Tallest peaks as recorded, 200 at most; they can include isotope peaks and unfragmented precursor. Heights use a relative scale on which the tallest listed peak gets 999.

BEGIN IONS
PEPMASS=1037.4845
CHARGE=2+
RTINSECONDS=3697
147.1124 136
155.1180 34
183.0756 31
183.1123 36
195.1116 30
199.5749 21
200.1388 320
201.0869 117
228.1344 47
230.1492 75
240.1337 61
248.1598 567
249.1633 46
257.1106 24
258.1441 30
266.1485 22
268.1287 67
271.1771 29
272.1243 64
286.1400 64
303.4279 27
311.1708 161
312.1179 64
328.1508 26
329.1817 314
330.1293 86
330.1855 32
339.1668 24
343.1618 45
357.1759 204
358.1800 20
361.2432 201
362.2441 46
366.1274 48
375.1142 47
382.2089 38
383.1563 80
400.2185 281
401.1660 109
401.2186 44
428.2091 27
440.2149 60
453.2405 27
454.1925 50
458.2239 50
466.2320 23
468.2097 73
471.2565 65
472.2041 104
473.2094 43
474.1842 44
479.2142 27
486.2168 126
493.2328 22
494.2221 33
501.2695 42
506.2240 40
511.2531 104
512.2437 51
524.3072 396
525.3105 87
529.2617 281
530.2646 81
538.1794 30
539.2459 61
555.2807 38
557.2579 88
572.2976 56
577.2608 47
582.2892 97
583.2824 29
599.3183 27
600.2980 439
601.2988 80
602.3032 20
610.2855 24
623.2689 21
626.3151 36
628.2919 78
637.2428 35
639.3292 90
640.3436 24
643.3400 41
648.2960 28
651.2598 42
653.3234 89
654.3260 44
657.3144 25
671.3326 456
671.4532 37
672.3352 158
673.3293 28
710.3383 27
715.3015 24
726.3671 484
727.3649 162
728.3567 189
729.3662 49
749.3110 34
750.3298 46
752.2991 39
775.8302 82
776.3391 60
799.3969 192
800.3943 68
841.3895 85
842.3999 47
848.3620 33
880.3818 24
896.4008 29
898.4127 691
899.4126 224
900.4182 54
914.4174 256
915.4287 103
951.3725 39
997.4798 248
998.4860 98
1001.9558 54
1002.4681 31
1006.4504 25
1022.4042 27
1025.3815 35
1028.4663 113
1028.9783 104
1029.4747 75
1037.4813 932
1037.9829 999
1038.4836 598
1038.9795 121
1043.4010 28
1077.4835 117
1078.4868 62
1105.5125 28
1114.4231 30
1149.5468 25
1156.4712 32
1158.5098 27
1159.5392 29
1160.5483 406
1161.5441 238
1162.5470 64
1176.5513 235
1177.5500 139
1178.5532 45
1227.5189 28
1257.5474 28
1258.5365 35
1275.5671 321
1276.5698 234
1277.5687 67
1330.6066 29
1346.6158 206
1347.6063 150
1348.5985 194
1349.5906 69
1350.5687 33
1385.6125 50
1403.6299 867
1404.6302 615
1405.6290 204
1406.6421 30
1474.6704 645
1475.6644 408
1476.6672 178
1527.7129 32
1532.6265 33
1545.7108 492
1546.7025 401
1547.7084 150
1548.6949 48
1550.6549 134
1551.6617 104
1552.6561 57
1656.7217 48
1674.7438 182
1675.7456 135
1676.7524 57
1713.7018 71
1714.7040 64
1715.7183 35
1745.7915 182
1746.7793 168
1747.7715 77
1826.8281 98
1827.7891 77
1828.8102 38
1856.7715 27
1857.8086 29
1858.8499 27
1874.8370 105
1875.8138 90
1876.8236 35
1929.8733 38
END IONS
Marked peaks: 147.1124 is y1; 248.1598 is y2; 361.2432 is y3; 524.3072 is y4; 639.3292 is y5; 726.3671 is y6; 841.3895 is y7; 898.4127 is y8; 997.4798 is y9; 1160.5483 is y10; 1275.5671 is y11; 1346.6158 is y12; 1403.6299 is y13; 1474.6704 is y14; 1545.7108 is y15; 1674.7438 is y16; 1745.7915 is y17; 1874.8370 is y18; 1001.9558 is y19++; 200.1388 is b2; 329.1817 is b3; 400.2185 is b4; 529.2617 is b5; 600.2980 is b6; 671.3326 is b7; 728.3567 is b8; 799.3969 is b9; 914.4174 is b10; 1077.4835 is b11; 539.2459 is b11++; 1176.5513 is b12; 1348.5985 is b14; 1550.6549 is b16; 775.8302 is b16++; 1713.7018 is b17; 1826.8281 is b18; 230.1492 is y2-H2O; 1257.5474 is y11-H2O; 1258.5365 is y11-NH3; 1385.6125 is y13-H2O; 1527.7129 is y15-H2O; 1656.7217 is y16-H2O; 1857.8086 is y18-NH3; 183.1123 is b2-NH3; 311.1708 is b3-H2O; 382.2089 is b4-H2O; 511.2531 is b5-H2O; 582.2892 is b6-H2O; 653.3234 is b7-H2O; 710.3383 is b8-H2O; 896.4008 is b10-H2O; 1159.5392 is b12-NH3; 1330.6066 is b14-H2O; 1532.6265 is b16-H2O; 848.3620 is b17-H2O++; 501.2695 is a5; 643.3400 is a7; 1028.4663 is p-H2O++; 1037.4813 is p++; 183.0756 is internal-EA-H2O; 201.0869 is internal-EA; 240.1337 is internal-KE-H2O; 258.1441 is internal-KE; 272.1243 is internal-AEA; 312.1179 is internal-EAE-H2O; 330.1293 is internal-EAE; 343.1618 is internal-AEAA; 366.1274 is internal-SDY; 375.1142 is internal-GDSD; 401.1660 is internal-EAEA; 458.2239 is internal-KEAE; 479.2142 is internal-SDYI; 249.1633 is y2 isotope; 330.1855 is b3 isotope; 362.2441 is y3 isotope; 401.2186 is b4 isotope; 525.3105 is y4 isotope; 530.2646 is b5 isotope; 601.2988 is b6 isotope; 602.3032 is b6 2nd isotope; 654.3260 is b7-H2O isotope; 672.3352 is b7 isotope; 727.3649 is y6 isotope; 729.3662 is b8 isotope; 776.3391 is b16++ isotope; 800.3943 is b9 isotope; 842.3999 is y7 isotope; 899.4126 is y8 isotope; 900.4182 is y8 2nd isotope; 915.4287 is b10 isotope; 998.4860 is y9 isotope; 1037.9829 is p++ isotope; 1038.4836 is p++ 2nd isotope; 1038.9795 is p++ 3rd isotope; 1078.4868 is b11 isotope; 1161.5441 is y10 isotope; 1162.5470 is y10 2nd isotope; 1177.5500 is b12 isotope; 1178.5532 is b12 2nd isotope; 1276.5698 is y11 isotope; 1277.5687 is y11 2nd isotope; 1349.5906 is b14 isotope; 1404.6302 is y13 isotope; 1405.6290 is y13 2nd isotope; 1406.6421 is y13 3rd isotope; 1475.6644 is y14 isotope; 1476.6672 is y14 2nd isotope; 1546.7025 is y15 isotope; 1547.7084 is y15 2nd isotope; 1551.6617 is b16 isotope; 1552.6561 is b16 2nd isotope; 1675.7456 is y16 isotope; 1676.7524 is y16 2nd isotope; 1714.7040 is b17 isotope; 1715.7183 is b17 2nd isotope
Assignment: AKEAEAAGADYVGDSDYITK
Reliability: firm, 99%
Mods: none
Formula: C89H136N22O35
Theoretical neutral mass: 2072.9538 Da
Error: +0.3 ppm
Explained intensity: 84%
Cleavages seen: 19 of 19

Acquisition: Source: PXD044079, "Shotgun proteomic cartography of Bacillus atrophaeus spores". Sample origin: Bacillus atrophaeus ATCC 9372. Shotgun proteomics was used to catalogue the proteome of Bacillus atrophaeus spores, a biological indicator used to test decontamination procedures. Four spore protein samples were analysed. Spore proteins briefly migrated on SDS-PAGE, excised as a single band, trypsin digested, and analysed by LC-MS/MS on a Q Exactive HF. Sample details: strain: ATCC 9372; material: spores; extract: SDS-PAGE single band, trypsin digest. The proteins had been digested by trypsin. The instrument used was Q Exactive HF.